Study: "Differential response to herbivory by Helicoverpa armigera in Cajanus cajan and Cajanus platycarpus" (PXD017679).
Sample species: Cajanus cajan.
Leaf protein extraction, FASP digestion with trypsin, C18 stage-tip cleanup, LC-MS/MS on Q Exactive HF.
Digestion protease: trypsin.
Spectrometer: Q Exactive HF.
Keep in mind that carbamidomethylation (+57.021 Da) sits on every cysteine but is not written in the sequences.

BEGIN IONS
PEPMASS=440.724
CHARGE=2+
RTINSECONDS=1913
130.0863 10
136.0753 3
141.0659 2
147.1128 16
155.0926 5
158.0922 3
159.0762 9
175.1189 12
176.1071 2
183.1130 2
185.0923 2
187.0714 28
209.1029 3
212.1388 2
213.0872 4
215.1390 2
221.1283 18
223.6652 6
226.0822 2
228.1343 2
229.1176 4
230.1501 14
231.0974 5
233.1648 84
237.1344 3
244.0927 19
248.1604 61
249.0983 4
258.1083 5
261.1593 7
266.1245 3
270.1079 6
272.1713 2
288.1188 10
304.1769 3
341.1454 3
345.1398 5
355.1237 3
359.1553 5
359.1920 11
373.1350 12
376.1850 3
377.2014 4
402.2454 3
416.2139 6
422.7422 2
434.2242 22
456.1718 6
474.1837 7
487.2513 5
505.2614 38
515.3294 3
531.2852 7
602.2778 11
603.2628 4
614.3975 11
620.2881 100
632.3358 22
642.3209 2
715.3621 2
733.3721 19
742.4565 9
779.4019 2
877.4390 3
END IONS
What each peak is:
| m/z | ion |
|---|---|
| 147.1128 | y(1) |
| 248.1604 | y(2) |
| 377.2014 | y(3) |
| 434.2242 | y(4) |
| 505.2614 | y(5) |
| 620.2881 | y(6) |
| 733.3721 | y(7) |
| 261.1593 | b(2) |
| 376.1850 | b(3) |
| 130.0863 | y(1)-NH3 |
| 230.1501 | y(2)-H2O |
| 359.1920 | y(3)-H2O |
| 416.2139 | y(4)-H2O |
| 209.1029 | y(4)-NH3++ |
| 487.2513 | y(5)-H2O |
| 602.2778 | y(6)-H2O |
| 603.2628 | y(6)-NH3 |
| 715.3621 | y(7)-H2O |
| 233.1648 | a(2) |
| 159.0762 | internal DA-CO |
| 187.0714 | internal DA |
| 213.0872 | internal ET-H2O |
| 229.1176 | internal ID |
| 231.0974 | internal ET |
| 244.0927 | internal DAG |
| 258.1083 | internal AGE |
| 270.1079 | internal GET-H2O |
| 288.1188 | internal GET |
| 359.1553 | internal AGET |
| 373.1350 | internal DAGE |
Possible identities:
1. FIDAGETK (almost certain, 99%)
Chemical formula: C39H61N9O14
Monoisotopic mass: 879.4338 Da
Share of listed intensity explained: 76%
Bonds covered: 7 of 7
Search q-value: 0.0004
Source protein: 3-isopropylmalate dehydratase (KK1_000188, A0A151SGS1)
Protein positions: 115-122
Protein's organism: Cajanus cajan